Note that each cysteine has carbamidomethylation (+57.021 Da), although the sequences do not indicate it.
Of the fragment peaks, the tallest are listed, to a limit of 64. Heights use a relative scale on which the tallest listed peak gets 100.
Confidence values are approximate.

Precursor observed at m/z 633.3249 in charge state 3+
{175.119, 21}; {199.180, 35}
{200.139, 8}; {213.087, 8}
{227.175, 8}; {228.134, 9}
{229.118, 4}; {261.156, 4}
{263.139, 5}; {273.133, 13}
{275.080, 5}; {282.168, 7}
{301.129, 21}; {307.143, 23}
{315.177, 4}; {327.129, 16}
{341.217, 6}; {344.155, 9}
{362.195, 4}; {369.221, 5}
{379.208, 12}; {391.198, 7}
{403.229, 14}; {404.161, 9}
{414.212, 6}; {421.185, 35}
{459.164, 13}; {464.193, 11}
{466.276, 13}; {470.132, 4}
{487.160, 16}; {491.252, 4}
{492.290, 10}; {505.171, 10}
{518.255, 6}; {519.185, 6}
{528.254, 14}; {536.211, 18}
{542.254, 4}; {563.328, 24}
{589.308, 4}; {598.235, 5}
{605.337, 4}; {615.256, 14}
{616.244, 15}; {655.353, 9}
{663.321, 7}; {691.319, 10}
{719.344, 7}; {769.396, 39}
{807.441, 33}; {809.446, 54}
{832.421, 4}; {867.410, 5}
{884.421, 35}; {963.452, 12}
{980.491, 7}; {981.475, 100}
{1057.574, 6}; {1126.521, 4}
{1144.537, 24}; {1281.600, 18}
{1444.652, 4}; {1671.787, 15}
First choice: LINLYHYPN(+0.98)NYLFGR (confidence 0.98)
Modifications: deamidation on N9; Chemical formula: C91H128N22O23; Monoisotopic mass: 1896.9523 Da; Precursor error: +0.3 ppm; Bond coverage: 12 of 14; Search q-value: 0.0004; Order not shown by the fragments: F13-G14
Peaks accounted for: 175.119: y1, 199.180: a2, 227.175: b2, 327.129: internal-PN(+0.98)N, 341.217: b3, 379.208: y3, 391.198: internal-NLY, 414.212: internal-LYH, 464.193: internal-YHY, 492.290: y4, 528.254: internal-NLYH, 655.353: y5, 769.396: y6, 884.421: y7, 981.475: y8, 1144.537: y9, 1281.600: y10, 1444.652: y11, 1671.787: y13

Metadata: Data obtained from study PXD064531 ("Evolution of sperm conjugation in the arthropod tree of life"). Sample conditions: organism: Cuerna striata; material: spermatostyles (pooled from several males); extract: SDS-PAGE gel slice, in-gel tryptic digest; fraction: gel slice 2. Proteins were cut into peptides with trypsin. Data were collected on Orbitrap Fusion Lumos.